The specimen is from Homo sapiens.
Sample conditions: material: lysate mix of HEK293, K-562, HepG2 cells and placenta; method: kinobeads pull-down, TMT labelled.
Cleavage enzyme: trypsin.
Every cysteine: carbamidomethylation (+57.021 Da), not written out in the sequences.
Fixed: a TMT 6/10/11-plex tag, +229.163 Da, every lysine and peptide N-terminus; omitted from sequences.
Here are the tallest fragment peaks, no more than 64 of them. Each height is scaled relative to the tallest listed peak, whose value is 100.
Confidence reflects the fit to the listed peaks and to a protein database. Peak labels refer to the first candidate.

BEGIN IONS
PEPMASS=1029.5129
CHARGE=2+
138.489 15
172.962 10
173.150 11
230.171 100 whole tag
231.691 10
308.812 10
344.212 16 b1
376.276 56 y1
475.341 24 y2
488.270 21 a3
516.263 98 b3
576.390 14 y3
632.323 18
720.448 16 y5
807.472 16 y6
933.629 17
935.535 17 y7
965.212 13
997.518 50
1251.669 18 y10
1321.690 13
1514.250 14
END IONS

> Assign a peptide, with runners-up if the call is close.
NGDGSM[Oxidation]SQTQSGSTVK
Match probability: 0.99
Alternatives: none

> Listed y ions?
y1, y2, y3, y5, y6, y7 and y10.

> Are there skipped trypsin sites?
No site was missed.